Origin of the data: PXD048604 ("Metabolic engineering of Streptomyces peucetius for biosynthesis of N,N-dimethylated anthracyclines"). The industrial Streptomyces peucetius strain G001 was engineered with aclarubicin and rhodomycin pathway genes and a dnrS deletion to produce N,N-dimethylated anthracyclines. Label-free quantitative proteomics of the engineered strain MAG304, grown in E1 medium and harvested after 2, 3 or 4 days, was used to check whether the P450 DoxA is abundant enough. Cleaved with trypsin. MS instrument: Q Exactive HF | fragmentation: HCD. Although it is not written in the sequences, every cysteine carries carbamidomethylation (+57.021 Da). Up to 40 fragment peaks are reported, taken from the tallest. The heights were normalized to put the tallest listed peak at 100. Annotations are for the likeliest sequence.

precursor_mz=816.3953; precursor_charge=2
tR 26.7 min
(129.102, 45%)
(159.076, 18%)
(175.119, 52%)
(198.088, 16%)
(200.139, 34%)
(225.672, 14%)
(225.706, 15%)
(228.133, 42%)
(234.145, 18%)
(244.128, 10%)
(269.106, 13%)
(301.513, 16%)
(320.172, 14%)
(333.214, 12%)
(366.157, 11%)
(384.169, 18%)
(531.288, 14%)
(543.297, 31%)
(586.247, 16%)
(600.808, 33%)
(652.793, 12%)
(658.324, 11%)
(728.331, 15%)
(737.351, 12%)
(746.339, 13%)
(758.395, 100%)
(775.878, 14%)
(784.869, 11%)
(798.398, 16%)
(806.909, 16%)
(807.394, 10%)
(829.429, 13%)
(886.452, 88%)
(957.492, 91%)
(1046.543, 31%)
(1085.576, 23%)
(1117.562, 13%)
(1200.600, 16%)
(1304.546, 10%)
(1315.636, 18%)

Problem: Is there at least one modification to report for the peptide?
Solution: Yes: deamidation on N5.

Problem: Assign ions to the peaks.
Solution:
159.076,b2
175.119,y1
198.088,b3-H2O
200.139,internal-KA
228.133,internal-NL
244.128,internal-DK
543.297,y10 2+
600.808,y11 2+
658.324,y12 2+
737.351,y14 2+
746.339,b8
758.395,y6
807.394,prec-H2O 2+
829.429,y7
886.452,y8
957.492,y9
1085.576,y10
1200.600,y11
1315.636,y12

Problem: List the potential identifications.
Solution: ASGTN[Deamidated]DKAGAPQNLMR [very high, 99%]

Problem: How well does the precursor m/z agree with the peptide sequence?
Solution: Expected m/z 816.3939; deviation +1.7 ppm.

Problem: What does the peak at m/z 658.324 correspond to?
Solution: The m/z 658.324 peak is y12 2+, meaning the last 12 residues (NDKAGAPQNLMR), charge 2+.

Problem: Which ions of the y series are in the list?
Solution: y1, y6, y7, y8, y9, y10, y11, y12 and y14.

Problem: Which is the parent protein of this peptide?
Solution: L-glutamate gamma-semialdehyde dehydrogenase (pruA, A0ABY6IC57), residues 505 to 520.